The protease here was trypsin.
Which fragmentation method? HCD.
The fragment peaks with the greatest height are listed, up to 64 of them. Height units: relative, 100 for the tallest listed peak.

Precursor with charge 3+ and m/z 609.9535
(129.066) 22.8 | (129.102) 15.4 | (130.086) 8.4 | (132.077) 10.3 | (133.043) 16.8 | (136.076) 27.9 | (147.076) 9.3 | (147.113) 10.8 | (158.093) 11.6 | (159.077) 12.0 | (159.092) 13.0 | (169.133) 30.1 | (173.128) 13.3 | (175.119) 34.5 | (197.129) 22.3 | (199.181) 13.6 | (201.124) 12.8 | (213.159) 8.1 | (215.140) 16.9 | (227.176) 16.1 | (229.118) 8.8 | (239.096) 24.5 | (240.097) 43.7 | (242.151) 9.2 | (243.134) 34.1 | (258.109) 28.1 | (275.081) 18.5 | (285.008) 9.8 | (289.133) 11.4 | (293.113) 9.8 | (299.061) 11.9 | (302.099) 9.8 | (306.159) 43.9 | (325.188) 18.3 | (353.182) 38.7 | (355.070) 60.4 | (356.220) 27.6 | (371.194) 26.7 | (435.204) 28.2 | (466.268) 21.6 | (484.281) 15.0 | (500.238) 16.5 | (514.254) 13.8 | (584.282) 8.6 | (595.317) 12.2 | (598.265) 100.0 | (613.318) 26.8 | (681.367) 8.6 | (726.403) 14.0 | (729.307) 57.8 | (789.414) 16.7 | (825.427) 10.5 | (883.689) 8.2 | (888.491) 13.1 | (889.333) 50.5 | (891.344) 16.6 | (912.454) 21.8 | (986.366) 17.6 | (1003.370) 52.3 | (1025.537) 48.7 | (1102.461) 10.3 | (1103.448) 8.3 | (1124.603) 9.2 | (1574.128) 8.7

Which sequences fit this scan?
EQIIELVNC(+57.02)MYEMR
Estimated probability: 99%
Competing matches: none

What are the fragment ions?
[(133.043, "imm(C(cam))"), (136.076, "imm(Y)"), (158.093, "y1-NH3+"), (175.119, "y1+"), (199.181, "int. II-CO"), (213.159, "int. LV"), (215.140, "int. IE-CO"), (227.176, "int. II"), (240.097, "b2-H2O+"), (242.151, "int. QI"), (243.134, "int. IE"), (258.109, "b2+"), (275.081, "int. NC(+57.02)"), (289.133, "y2-NH3+"), (293.113, "int. YE"), (306.159, "y2+"), (353.182, "b3-H2O+"), (356.220, "int. IIE"), (371.194, "b3+"), (435.204, "y3+"), (466.268, "b4-H2O+"), (484.281, "b4+"), (595.317, "b5-H2O+"), (598.265, "y4+"), (613.318, "b5+"), (726.403, "b6+"), (729.307, "y5+"), (889.333, "y6+"), (986.366, "y7-NH3+"), (1003.370, "y7+"), (1102.461, "y8+")]

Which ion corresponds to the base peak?
m/z 598.265 corresponds to y4+, i.e. the last 4 residues (YEMR), charge 1+.

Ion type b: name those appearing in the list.
b2, b3, b4, b5 and b6.